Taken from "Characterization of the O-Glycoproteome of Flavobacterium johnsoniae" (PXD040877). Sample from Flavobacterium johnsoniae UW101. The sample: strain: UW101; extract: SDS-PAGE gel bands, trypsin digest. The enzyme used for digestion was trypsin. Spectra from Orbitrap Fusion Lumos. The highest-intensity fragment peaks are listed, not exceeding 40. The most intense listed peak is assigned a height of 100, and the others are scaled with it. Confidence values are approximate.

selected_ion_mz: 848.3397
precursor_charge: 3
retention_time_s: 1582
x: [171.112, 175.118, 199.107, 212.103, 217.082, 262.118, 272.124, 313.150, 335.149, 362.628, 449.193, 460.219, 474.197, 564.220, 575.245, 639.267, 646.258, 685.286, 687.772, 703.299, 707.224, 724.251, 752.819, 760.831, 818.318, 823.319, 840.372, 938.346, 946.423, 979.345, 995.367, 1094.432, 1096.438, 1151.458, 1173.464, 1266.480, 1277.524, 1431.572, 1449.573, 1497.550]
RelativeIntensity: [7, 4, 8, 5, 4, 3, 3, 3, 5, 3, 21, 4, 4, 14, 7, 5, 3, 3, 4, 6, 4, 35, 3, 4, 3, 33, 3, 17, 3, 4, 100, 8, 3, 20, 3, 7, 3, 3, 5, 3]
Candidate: TPNFDQKDTDDDGVGDVC[Carbamidomethyl]DNC[Carbamidomethyl]R
Est. probability: 99%
Alternatives: none in contention
Modifications: carbamidomethylation on C18 and carbamidomethylation on C21
Molecular formula: C99H151N31O44S2
Monoisotopic mass: 2541.9973 Da
Intensity explained: 92%
Protein match: YD repeat protein (Fjoh_0606, A5FMC0)
Protein positions: 3211-3232
Species: Flavobacterium johnsoniae
Observed mass: 2541.997 Da
Marked peaks:
175.12 y1
335.15 y2
449.19 y3
564.22 y4
724.25 y5
362.63 y5(2+)
823.32 y6
938.35 y7
995.37 y8
1094.43 y9
1151.46 y10
1266.48 y11
199.11 b2
313.15 b3
460.22 b4
575.25 b5
703.30 b6
946.42 b8
1277.52 b11
639.27 b11(2+)
1449.57 b13
707.22 y5-NH3
685.29 b6-H2O
687.77 b12-H2O(2+)
1431.57 b13-H2O
171.11 a2
212.10 PN internal
217.08 DT internal
262.12 NF internal
272.12 DGV internal
474.20 PNFD internal